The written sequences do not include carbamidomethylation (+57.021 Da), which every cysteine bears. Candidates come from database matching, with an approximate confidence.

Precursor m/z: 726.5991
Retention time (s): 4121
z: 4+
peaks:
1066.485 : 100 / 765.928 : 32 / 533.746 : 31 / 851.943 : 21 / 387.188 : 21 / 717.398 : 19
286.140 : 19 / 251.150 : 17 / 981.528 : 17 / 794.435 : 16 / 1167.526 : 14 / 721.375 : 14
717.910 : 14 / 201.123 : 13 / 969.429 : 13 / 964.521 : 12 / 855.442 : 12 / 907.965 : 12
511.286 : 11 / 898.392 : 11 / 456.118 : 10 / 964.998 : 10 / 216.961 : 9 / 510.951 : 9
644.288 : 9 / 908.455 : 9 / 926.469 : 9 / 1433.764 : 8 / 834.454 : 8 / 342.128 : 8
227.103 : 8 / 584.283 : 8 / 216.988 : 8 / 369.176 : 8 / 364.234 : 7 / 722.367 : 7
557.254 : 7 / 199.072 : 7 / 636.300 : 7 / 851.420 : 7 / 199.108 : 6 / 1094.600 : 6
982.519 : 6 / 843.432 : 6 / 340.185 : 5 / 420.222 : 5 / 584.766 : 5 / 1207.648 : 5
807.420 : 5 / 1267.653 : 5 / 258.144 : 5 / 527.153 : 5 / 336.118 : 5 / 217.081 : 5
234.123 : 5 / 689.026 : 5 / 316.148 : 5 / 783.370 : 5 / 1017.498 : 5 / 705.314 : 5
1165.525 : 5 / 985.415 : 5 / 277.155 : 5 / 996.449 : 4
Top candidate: IGEEQSPEDSEDGPPELLFIHAGHTAK, probable, 90%
Mass error: +1.8 ppm | Explained intensity: 33% | Neutral mass: 2902.367 Da | Order not shown by the fragments: I1-Q5, P7-E8, S10-E11, P15-L17, H21-K27
Fragment matches: y14^2+ at 765.928, y16^2+ at 851.943, y13^2+ at 717.398, y9 at 981.528, y15^2+ at 794.435, y7 at 721.375, y2-17 at 201.123, y17-17^2+ at 907.965, y14^3+ M+1 at 511.286, y14^3+ at 510.951, b6 at 644.288, y13 at 1433.764, y8 at 834.454, int. PED at 342.128, b5 at 557.254, y10 at 1094.600, y16-17^2+ at 843.432, int. PEL at 340.185, y19^2+ at 1017.498, b9 at 985.415

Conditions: The protein sample was treated with trypsin for digestion. MS/MS on Q Exactive HF-X, fragmentation by HCD.